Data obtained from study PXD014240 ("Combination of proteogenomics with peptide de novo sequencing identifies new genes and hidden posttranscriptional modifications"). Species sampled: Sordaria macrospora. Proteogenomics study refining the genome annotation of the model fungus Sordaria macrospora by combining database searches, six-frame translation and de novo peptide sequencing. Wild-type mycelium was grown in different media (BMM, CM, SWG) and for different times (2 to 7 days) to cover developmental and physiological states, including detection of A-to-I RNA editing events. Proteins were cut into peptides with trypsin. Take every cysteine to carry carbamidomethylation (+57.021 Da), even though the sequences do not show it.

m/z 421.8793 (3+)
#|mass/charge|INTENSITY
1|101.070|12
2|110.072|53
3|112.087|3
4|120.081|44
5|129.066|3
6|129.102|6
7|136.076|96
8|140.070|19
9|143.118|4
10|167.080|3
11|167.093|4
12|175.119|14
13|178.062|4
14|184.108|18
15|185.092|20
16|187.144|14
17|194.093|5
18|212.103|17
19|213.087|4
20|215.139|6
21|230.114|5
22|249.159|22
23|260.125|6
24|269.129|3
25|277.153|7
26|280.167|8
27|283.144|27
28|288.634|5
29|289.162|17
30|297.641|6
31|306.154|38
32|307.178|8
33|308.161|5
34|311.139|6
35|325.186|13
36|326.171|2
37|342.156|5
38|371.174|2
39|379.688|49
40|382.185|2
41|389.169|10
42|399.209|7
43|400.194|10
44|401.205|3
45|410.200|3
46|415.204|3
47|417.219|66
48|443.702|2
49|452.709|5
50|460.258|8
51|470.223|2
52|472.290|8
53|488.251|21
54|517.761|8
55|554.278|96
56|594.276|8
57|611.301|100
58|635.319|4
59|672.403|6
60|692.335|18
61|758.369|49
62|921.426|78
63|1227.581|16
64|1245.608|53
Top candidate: QTLYFGHQNR, probability 99%
Modified residues: none; Elemental formula: C56H82N18O16; Precursor mass error: +0.4 ppm; Bond coverage: 8 of 9; Protein match: AB hydrolase-1 domain-containing protein (SMACR_07451, A0A8S8ZEE8); Position in protein: 95-104; Taxon: Sordaria macrospora; Stretches of unproven order: Q1-T2
Assigned peaks:
101.07: a1
110.07: Imm-H
112.09: Imm-R-NH3
120.08: Imm-F
136.08: Imm-Y
175.12: y1
187.14: int TL-CO
212.10: b2-H2O
213.09: b2-NH3
215.14: int TL
230.11: b2
249.16: int LY-CO
269.13: y4-NH3++
277.15: int LY
283.14: int YF-CO
289.16: y2
297.64: y5-NH3++
306.15: y5++
311.14: int YF
325.19: b3-H2O
326.17: b3-NH3
342.16: int FGH
371.17: y6-NH3++
379.69: y6++
399.21: y3-H2O
400.19: y3-NH3
415.20: b7-H2O++
417.22: y3
452.71: y7-NH3++
488.25: b4-H2O
517.76: y8++
554.28: y4
594.28: y5-NH3
611.30: y5
635.32: b5-H2O
692.34: b6-H2O
758.37: y6
921.43: y7